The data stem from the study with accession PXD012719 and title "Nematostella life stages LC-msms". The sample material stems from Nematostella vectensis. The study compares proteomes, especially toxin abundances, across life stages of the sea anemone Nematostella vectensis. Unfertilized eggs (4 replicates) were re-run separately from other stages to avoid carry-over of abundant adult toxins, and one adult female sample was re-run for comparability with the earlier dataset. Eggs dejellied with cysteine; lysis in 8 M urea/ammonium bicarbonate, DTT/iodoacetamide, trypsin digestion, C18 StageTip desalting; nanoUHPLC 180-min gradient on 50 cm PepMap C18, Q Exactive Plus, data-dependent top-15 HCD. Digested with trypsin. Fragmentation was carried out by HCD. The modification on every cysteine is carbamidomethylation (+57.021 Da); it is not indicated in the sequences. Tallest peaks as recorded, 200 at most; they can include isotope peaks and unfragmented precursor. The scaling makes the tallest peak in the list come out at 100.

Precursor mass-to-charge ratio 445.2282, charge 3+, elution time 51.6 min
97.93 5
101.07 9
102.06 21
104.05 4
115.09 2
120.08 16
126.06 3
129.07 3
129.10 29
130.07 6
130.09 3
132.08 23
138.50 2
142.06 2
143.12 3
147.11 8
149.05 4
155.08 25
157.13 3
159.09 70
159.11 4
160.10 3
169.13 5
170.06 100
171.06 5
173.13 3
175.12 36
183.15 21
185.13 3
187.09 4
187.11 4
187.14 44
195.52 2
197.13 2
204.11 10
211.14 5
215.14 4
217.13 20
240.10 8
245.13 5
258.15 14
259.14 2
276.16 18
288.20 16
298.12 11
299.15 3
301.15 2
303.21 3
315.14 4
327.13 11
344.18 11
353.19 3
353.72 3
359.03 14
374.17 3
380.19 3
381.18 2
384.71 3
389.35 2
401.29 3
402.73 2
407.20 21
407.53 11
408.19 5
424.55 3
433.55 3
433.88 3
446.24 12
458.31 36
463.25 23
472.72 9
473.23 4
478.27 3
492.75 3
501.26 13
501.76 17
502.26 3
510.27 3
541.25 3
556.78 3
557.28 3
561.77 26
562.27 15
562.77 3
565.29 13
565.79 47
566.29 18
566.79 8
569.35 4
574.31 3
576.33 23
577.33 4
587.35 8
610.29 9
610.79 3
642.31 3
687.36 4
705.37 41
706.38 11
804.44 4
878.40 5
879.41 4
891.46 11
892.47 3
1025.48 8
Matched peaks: {"101.07": "Q immonium", "102.06": "E immonium", "159.09": "W immonium", "160.10": "W immonium 13C", "175.12": "y(1)", "298.12": "b(2)-NH3", "303.21": "y(2)", "315.14": "b(2)", "344.18": "y(5)-H2O 2+", "353.19": "y(5) 2+", "402.73": "y(6) 2+", "463.25": "y(3)", "501.26": "y(8)-H2O 2+", "501.76": "y(8)-NH3 2+", "502.26": "y(8)-NH3 2+ 13C", "510.27": "y(8) 2+", "565.29": "y(9)-H2O 2+", "565.79": "y(9)-NH3 2+", "566.29": "y(9)-NH3 2+ 13C", "566.79": "y(9)-NH3 2+ 13C2", "574.31": "y(9) 2+", "576.33": "y(4)", "577.33": "y(4) 13C", "687.36": "y(5)-H2O", "705.37": "y(5)", "706.38": "y(5) 13C", "804.44": "y(6)", "891.46": "y(7)", "892.47": "y(7) 13C"}
Best hit: WQQSVELCKR [high, 99%]
Modifications: only the fixed ones | Error: +1.4 ppm | Bonds covered: 9 of 9 | Order not fixed by the main ion series: none